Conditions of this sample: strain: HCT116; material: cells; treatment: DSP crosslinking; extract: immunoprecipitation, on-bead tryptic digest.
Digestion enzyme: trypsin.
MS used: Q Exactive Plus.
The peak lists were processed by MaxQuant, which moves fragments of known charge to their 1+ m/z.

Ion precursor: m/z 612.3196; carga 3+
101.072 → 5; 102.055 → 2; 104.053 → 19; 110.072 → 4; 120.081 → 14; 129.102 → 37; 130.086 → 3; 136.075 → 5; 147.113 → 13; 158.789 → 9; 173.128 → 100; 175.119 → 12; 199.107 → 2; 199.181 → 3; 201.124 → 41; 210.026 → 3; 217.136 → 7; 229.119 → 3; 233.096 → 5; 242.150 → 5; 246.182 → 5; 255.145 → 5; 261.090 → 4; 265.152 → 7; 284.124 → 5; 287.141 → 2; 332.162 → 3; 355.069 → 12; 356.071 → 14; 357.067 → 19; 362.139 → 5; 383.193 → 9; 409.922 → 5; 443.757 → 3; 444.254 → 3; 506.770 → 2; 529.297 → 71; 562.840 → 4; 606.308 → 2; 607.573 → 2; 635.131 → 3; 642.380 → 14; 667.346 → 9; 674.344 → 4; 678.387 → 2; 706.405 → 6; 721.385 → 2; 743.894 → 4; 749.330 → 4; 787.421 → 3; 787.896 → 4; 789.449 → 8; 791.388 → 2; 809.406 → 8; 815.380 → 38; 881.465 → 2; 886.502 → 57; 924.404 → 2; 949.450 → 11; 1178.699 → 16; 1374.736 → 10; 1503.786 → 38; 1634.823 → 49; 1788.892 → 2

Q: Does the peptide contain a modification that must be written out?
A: Negative.

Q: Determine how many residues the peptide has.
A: Residues: 16.

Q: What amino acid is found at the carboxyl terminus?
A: Lysine (K).

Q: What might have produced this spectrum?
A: SLMETMKQPFLPGEVK 0.99

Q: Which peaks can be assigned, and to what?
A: 101.072 Q immonium, 102.055 E immonium, 104.053 M immonium, 120.081 F immonium, 129.102 y1-H2O, 130.086 y1-NH3, 147.113 y1, 173.128 a2, 201.124 b2, 229.119 EV internal, 233.096 TM internal, 246.182 y2, 261.090 ME internal, 265.152 y5++, 284.124 PGE internal, 332.162 b3, 362.139 MET internal, 383.193 PGEV internal, 443.757 y8++, 444.254 y8++ isotope, 529.297 y5, 606.308 precursor-H2O+++, 642.380 y6, 789.449 y7, 809.406 y14-NH3++, 886.502 y8, 949.450 b8, 1374.736 y12, 1503.786 y13, 1634.823 y14

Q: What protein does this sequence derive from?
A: Cyclin-dependent kinase 11A (CDK11A, Q9UQ88), residues 513 to 528 (shared; other genes: 1).

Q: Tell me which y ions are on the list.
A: y1, y2, y5, y6, y7, y8, y12, y13 and y14.

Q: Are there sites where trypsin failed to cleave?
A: 1, C-terminal to K7.

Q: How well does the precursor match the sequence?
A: The calculated m/z is 612.3196, so the error is +0.1 ppm.